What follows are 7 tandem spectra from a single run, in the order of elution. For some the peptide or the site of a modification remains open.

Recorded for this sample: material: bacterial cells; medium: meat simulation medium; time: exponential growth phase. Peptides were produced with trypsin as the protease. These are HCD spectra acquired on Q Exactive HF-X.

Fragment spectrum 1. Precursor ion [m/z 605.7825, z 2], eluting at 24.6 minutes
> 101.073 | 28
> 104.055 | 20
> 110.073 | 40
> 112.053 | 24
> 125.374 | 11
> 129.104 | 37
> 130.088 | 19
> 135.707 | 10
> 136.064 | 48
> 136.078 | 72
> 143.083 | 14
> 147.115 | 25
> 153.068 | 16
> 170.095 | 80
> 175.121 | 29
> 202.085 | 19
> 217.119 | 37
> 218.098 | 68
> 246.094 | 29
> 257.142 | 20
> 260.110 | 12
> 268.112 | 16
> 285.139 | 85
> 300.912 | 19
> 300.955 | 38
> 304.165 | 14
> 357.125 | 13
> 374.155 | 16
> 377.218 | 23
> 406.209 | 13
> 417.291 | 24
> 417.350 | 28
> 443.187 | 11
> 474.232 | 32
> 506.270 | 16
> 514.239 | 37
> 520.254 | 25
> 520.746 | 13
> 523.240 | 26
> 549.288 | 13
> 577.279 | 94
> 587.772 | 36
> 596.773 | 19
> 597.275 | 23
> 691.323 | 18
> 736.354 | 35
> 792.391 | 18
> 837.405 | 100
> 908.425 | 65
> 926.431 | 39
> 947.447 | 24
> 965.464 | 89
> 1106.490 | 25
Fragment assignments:
mz,ion
101.073,immonium Q
104.055,immonium M
175.121,y1
218.098,a2
246.094,b2
357.125,b3-NH3
374.155,b3
377.218,y3
474.232,y8-H2O 2+
596.773,parent-H2O 2+
597.275,parent-H2O 2+ iso1
736.354,y6
837.405,y7
947.447,y8-H2O
965.464,y8
Leading candidate: NMQTETETTR [99%]
PTMs: none | Formula: C46H79N15O21S | Share of listed intensity explained: 32% | Bonds covered: 5 of 9 | Termini: one end was not made by the enzyme

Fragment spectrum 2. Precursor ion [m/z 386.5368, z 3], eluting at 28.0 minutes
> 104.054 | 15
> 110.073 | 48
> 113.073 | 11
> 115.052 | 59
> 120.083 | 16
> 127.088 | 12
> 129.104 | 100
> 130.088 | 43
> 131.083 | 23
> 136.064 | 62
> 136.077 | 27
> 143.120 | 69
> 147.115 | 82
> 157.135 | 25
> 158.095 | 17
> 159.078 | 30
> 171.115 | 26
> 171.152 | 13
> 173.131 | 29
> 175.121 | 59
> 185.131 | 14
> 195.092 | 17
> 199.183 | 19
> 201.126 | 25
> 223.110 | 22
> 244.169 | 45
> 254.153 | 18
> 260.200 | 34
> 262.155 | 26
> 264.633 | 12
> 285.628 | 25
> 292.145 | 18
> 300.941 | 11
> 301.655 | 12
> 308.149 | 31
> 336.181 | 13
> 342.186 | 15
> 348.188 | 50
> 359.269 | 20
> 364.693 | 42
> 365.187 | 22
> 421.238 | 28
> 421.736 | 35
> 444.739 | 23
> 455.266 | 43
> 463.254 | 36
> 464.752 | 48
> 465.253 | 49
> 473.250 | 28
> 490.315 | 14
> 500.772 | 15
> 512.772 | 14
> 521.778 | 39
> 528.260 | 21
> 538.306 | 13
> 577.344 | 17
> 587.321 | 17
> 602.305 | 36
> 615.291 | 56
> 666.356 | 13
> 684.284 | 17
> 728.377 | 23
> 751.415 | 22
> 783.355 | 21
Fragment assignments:
mz,ion
104.054,immonium M
110.073,immonium H
115.052,b2
129.104,y1-H2O
130.088,y1-NH3
147.115,y1
260.200,y2
292.145,PGH internal
348.188,y10 3+
359.269,y3
444.739,y8 2+
473.250,y9 2+
490.315,y4
512.772,y10-H2O 2+
521.778,y10 2+
577.344,y5
751.415,y7
Leading candidate: GGPGHSSSMVIK as its M+1 isotope [99%]
PTMs: none | Formula: C48H81N15O16S | Share of listed intensity explained: 33% | Bonds covered: 9 of 11 | Source protein: Ferredoxin--NADP reductase (KII88_02190, A0AB35FYE9) | Position in protein: 320-331 | Organism: Leuconostoc gelidum

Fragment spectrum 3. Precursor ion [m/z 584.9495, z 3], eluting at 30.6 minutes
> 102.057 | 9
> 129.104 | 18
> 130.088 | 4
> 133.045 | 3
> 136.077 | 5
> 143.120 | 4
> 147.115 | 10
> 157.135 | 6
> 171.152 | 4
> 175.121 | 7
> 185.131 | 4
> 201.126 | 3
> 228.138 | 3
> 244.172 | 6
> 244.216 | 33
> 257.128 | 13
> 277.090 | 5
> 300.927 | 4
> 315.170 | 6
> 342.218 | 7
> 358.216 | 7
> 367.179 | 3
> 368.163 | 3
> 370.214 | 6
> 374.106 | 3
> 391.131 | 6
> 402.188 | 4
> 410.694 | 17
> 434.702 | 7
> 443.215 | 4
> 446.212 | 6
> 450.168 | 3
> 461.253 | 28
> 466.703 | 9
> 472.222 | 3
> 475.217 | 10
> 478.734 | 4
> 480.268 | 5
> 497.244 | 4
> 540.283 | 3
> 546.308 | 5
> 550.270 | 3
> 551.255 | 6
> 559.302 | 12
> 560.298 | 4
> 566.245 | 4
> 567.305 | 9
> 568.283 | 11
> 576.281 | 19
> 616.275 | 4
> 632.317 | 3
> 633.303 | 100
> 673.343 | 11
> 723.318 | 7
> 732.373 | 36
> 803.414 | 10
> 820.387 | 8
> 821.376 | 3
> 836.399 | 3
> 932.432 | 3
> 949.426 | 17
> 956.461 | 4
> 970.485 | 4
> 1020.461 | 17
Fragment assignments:
mz,ion
102.057,immonium E
175.121,y1
228.138,IN internal
277.090,M(ox)E internal
315.170,b3
391.131,NM(ox)E internal
410.694,b7 2+
446.212,b4
461.253,y4
466.703,b8-NH3 2+
475.217,b8 2+
559.302,b5
576.281,y5
616.275,y6-NH3
633.303,y6
673.343,b6
732.373,y7
803.414,y8
820.387,b7
949.426,b8
956.461,b9-CH4SO
1020.461,b9
Leading candidate: KGEMINM(ox)EAVGN(deam)GQTR as its M+1 isotope [90%]
PTMs: oxidation on M7 and deamidation on N12 | Formula: C69H118N22O27S2 | Share of listed intensity explained: 58% | Bonds covered: 11 of 15 | Source protein: Large ribosomal subunit assembly factor BipA (typA, A0AB35FWT7) | Position in protein: 427-442 | Organism: Leuconostoc gelidum

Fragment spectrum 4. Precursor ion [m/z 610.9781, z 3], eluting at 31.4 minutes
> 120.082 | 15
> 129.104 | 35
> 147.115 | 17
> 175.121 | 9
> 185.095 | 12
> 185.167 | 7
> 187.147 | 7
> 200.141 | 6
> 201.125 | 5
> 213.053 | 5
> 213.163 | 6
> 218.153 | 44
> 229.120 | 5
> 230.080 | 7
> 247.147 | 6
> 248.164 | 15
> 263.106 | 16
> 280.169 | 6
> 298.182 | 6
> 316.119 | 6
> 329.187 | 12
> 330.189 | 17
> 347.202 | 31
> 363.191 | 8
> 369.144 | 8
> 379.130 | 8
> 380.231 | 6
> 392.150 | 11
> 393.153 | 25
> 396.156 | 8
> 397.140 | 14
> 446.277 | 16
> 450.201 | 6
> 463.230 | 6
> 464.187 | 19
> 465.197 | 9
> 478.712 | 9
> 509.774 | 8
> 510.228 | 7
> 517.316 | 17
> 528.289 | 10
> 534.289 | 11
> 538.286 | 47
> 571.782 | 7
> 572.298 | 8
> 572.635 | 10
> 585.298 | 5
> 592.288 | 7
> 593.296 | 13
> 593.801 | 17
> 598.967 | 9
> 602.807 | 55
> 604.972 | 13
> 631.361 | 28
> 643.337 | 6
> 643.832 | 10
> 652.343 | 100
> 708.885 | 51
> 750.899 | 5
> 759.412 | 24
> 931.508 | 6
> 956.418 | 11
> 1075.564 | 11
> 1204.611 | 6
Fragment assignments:
mz,ion
175.121,y1
185.167,IV-CO internal
201.125,VE-CO internal
213.053,b2
213.163,IV internal
229.120,VE internal
380.231,y7 2+
397.140,b4-H2O
446.277,y4
509.774,y10 2+
510.228,b5-H2O
517.316,y5
538.286,y11 2+
572.635,y17 3+
593.801,y12-H2O 2+
602.807,y12 2+
604.972,parent-H2O 3+
631.361,y6
643.337,y13-H2O 2+
643.832,y13-NH3 2+
652.343,y13 2+
708.885,y14 2+
750.899,y15-NH3 2+
759.412,y15 2+
931.508,y9
1075.564,y11
1204.611,y12
Leading candidate: DN(-nh3)TTIVEGSGDKNAVATR [30%]; alternatively none of these [70%]

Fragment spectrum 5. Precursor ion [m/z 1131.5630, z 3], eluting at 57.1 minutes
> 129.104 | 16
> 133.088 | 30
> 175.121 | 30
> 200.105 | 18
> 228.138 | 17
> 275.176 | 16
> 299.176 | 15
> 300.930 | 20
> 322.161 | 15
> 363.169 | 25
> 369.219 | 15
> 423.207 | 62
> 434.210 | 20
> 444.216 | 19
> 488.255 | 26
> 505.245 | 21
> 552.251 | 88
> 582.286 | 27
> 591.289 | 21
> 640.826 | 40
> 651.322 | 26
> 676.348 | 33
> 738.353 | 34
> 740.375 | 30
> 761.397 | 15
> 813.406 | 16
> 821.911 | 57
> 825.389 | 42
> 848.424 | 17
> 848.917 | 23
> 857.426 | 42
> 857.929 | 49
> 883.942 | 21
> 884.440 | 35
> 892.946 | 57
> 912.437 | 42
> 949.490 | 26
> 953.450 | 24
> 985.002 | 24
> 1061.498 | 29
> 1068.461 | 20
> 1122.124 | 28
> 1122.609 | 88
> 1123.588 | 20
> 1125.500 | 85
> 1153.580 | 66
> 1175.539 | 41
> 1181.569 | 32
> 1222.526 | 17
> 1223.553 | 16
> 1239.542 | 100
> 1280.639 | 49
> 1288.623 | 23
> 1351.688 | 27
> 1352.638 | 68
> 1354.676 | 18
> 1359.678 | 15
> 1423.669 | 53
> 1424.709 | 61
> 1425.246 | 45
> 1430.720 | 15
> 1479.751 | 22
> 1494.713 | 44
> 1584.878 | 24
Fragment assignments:
mz,ion
175.121,y1
200.105,AQ internal
228.138,LN internal
299.176,VAQ internal
322.161,y2
363.169,AQY internal
369.219,PTAV internal
423.207,y3
434.210,AQYA internal
488.255,y4-CH4SO
505.245,b9 2+
552.251,y4
582.286,b11-H2O 2+
591.289,b11 2+
640.826,b12 2+
651.322,y5
676.348,b13 2+
738.353,y6
740.375,b14 2+
813.406,b15-NH3 2+
821.911,b15 2+
825.389,y7
848.424,b16-H2O 2+
848.917,b16-NH3 2+
857.426,b16 2+
857.929,b16 2+ iso1
883.942,b17-H2O 2+
884.440,b17-NH3 2+
892.946,b17 2+
912.437,b8
949.490,b18 2+
953.450,y8
985.002,b19 2+
1061.498,y10-CH4SO
1125.500,y10
1153.580,a11
1175.539,y11-CH4SO
1181.569,b11
1222.526,y11-NH3
1239.542,y11
1280.639,b12
1288.623,y25-H2O 2+
1351.688,b13
1352.638,y12
1423.669,y13
1479.751,b14
1494.713,y14
Leading candidate: LLDHMTSNPTAVAQYAAIAALNGN(deam)QSSVETM(ox)R as its M+1 isotope [85%]; alternatively none of these [15%]
PTMs: deamidation on N24 and oxidation on M31 | Formula: C142H231N41O51S2 | Share of listed intensity explained: 78% | Bonds covered: 22 of 31 | Source protein: Aminotransferase (KII88_07490, A0AB35G087) | Position in protein: 260-291 | Organism: Leuconostoc gelidum

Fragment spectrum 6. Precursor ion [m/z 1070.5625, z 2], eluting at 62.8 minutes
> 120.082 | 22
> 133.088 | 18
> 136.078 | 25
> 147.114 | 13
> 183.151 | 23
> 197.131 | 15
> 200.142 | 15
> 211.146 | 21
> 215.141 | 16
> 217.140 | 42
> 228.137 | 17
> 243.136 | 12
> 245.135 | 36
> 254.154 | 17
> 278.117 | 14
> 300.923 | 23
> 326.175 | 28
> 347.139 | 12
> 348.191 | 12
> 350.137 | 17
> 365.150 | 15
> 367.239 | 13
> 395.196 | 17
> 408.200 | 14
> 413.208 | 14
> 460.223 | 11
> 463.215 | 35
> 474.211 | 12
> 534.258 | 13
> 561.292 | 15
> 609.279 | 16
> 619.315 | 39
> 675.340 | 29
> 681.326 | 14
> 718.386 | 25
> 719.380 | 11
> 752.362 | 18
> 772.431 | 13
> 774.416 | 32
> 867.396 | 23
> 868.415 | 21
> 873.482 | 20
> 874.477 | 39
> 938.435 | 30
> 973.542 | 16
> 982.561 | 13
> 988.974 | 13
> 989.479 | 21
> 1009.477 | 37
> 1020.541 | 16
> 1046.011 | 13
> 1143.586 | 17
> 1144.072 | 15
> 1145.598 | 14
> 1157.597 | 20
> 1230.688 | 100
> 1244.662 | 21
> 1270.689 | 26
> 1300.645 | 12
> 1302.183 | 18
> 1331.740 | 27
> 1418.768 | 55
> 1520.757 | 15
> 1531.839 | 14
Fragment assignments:
mz,ion
120.082,immonium F
147.114,y1
348.191,y4
463.215,y5
619.315,b6
718.386,y8
874.477,y10
973.542,y11
1244.662,y14
Leading candidate: GISFDVFEGDVVGVVGVN(deam)GSGK as its M+1 isotope [30%]; alternatively none of these [70%]

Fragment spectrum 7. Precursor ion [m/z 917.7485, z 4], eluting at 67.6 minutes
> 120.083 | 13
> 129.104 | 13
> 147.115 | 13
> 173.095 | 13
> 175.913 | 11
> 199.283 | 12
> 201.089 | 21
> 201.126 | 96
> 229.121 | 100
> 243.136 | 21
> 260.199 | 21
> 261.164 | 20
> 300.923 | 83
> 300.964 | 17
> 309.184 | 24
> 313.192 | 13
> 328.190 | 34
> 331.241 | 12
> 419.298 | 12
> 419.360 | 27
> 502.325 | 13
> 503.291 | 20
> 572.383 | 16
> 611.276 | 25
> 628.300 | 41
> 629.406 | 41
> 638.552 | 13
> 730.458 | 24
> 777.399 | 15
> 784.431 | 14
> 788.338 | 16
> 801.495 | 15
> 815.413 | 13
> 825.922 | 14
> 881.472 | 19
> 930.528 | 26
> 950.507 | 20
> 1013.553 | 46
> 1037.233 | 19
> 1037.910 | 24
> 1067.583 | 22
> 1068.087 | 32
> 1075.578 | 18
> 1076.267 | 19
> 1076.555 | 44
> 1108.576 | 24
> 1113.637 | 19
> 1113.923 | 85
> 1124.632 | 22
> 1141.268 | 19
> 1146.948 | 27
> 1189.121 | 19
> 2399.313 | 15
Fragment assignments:
mz,ion
129.104,y1-H2O
147.115,y1
173.095,AT internal
201.089,EA internal
201.126,a2
229.121,b2
243.136,EL internal
260.199,y2
313.192,AAVA internal
328.190,b3
331.241,y3
572.383,y6
611.276,b6-NH3
628.300,b6
629.406,y7
730.458,y8
801.495,y9
881.472,y26 3+
930.528,y10
950.507,y19 2+
1013.553,y30 3+
1037.233,y31 3+
1076.555,b21 2+
Leading candidate: DLVDNAPSIVKEGLDEAAANELKETLEATGAAVALK as its M+2 isotope [70%]; alternatively DLVDNAPSIVKEGLDEAAAN(deam)ELKETLEATGAAVALK as its M+1 isotope [20%]
A deamidated peptide is hard to tell from a heavier isotope of the unmodified one.
Source protein: Large ribosomal subunit protein bL12 (rplL, A0AB35G103) | Position in protein: 86-121 | Organism: Leuconostoc gelidum